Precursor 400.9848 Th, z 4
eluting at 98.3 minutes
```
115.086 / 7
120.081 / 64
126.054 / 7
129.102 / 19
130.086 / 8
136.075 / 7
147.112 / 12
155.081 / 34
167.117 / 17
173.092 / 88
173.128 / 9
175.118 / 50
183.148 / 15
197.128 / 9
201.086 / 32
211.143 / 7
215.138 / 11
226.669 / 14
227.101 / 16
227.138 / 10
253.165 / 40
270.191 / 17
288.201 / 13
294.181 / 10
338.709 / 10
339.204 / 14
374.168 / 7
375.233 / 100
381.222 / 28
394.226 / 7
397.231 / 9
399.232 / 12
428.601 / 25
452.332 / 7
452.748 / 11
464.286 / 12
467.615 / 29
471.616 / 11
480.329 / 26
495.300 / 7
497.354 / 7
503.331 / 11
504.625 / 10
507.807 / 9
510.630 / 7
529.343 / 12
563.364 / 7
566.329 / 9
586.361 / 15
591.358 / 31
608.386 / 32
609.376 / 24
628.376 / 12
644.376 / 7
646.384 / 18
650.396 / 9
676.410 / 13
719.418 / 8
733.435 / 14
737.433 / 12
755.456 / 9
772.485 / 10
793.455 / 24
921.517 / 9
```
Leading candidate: no confident match
Measured neutral mass: 1599.910 Da

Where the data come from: Species sampled: Saccharomyces cerevisiae. Peptides were generated by digestion with trypsin. Measured on Q Exactive.